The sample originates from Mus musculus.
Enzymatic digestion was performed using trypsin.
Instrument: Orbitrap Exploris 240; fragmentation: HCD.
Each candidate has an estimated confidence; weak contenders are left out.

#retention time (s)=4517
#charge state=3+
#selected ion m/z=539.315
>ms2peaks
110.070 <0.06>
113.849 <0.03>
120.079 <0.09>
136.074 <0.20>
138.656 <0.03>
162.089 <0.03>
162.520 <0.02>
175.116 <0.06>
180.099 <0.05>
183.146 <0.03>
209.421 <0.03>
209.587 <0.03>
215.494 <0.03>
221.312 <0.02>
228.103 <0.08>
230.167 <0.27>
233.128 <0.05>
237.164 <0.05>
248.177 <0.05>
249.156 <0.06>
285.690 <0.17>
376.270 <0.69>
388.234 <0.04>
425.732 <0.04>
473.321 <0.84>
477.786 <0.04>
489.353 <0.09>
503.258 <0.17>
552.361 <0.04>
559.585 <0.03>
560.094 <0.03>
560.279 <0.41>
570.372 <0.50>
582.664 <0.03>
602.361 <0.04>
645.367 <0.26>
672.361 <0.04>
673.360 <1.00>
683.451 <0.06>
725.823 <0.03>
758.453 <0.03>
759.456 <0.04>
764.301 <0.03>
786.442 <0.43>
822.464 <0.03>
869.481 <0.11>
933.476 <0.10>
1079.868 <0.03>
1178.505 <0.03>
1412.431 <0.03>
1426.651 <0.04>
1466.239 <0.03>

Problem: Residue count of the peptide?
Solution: A total of 11 residues.

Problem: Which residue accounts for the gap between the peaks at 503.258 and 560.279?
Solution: A difference of 57.021 is observed; it matches glycine (G), residue mass 57.021.

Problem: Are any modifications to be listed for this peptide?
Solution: Yes, report a TMT 6/10/11-plex tag on the N-terminus, deamidation on N3, oxidation on M7 and a TMT 6/10/11-plex tag on K11.

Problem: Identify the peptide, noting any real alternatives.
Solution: (+229.16)-SAN(+0.98)GLLM(+15.99)LPPK(+229.16)
Match confidence: 99%

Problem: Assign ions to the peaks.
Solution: 376.27 y1, 473.32 y2, 237.16 y2(2+), 570.37 y3, 285.69 y3(2+), 683.45 y4, 388.23 b2, 503.26 b3, 560.28 b4, 673.36 b5, 786.44 b6, 933.48 b7, 552.36 y3-18, 869.48 b7-64, 645.37 a5, 758.45 a6, 230.17 tag ion

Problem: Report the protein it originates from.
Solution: Gephyrin (Gphn, Q8BUV3), residues 738 to 748.

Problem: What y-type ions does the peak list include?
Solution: y1, y2, y3 and y4.

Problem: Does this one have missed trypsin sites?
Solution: No, none.

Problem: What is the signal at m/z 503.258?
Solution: The peak at m/z 503.258 comes from b3, that is, the first 3 residues (SAN), charge 1+.